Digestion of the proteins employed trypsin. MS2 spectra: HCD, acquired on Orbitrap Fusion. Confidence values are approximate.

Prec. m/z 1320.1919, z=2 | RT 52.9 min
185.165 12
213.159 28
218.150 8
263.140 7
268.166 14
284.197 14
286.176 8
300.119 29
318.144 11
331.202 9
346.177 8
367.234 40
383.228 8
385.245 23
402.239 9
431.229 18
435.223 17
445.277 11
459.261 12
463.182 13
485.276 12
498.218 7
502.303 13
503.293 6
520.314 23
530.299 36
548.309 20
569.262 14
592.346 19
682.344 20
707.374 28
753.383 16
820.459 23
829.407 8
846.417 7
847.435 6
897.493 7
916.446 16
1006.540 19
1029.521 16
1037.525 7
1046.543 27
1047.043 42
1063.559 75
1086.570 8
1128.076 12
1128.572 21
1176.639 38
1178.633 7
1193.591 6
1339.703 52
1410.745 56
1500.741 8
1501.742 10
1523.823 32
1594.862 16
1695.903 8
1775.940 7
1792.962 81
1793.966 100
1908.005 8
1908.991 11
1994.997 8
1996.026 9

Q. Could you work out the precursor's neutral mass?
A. Take the m/z, subtract 1.00728, multiply what remains by 2, and you get 2638.369 Da.

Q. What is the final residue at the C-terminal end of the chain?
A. K (lysine).

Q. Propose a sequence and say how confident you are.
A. VLATYPSDPTALAYLGWIDFNLAK (prob. 0.99)

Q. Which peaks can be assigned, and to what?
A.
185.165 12 a2
213.159 28 b2
218.150 8 y2
263.140 7 ?
268.166 14 LAT-H2O internal
284.197 14 b3
286.176 8 LAT internal
300.119 29 PSD internal
318.144 11 ?
331.202 9 ?
346.177 8 ?
367.234 40 b4-H2O
383.228 8 PTAL internal
385.245 23 b4
402.239 9 ?
431.229 18 ?
435.223 17 ?
445.277 11 y4
459.261 12 ?
463.182 13 YPSD internal
485.276 12 ?
498.218 7 PSDPT internal
502.303 13 ?
503.293 6 ?
520.314 23 a5
530.299 36 b5-H2O
548.309 20 b5
569.262 14 ?
592.346 19 y5
682.344 20 ?
707.374 28 y6
753.383 16 ?
820.459 23 y7
829.407 8 b8-H2O
846.417 7 ?
847.435 6 ?
897.493 7 ?
916.446 16 ?
1006.540 19 y8
1029.521 16 ?
1037.525 7 y19-H2O^2+
1046.543 27 y19^2+
1047.043 42 y19^2+ isotope
1063.559 75 y9
1086.570 8 ?
1128.076 12 y20^2+
1128.572 21 y20^2+ isotope
1176.639 38 y10
1178.633 7 ?
1193.591 6 ?
1339.703 52 y11
1410.745 56 y12
1500.741 8 ?
1501.742 10 ?
1523.823 32 y13
1594.862 16 y14
1695.903 8 y15
1775.940 7 y16-NH3
1792.962 81 y16
1793.966 100 y16 isotope
1908.005 8 y17
1908.991 11 ?
1994.997 8 ?
1996.026 9 ?